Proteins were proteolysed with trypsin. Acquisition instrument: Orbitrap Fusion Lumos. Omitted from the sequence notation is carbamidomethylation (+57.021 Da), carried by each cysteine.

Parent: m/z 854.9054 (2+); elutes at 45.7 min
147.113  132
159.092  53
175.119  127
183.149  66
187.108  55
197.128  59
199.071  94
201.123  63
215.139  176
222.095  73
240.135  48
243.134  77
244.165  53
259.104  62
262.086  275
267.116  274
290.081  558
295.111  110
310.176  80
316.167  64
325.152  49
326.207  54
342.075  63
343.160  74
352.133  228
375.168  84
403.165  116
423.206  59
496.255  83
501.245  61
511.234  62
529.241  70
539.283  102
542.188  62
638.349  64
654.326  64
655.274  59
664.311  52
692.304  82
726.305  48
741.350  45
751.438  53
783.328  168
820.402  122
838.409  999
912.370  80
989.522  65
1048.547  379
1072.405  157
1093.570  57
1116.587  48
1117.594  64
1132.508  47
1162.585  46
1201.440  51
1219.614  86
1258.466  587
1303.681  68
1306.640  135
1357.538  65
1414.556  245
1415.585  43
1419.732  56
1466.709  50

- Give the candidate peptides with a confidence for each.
  CEISGNPVPTGTWYK, secure

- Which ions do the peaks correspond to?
  y1 at 147.113, y2 at 310.176, y3 at 496.255, y5 at 654.326, y9 at 1048.547, y10 at 1162.585, y11 at 1219.614, y12 at 1306.640, y13 at 1419.732, b2 at 290.081, b3 at 403.165, a2 at 262.086, a3 at 375.168, int SGN at 259.104, imm W at 159.092

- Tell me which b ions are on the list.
  b2 and b3.

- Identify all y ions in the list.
  y1, y2, y3, y5, y9, y10, y11, y12 and y13.

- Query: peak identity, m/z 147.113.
  m/z 147.113 is y1: the last residue (K), charge 1+.

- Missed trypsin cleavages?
  The peptide contains none.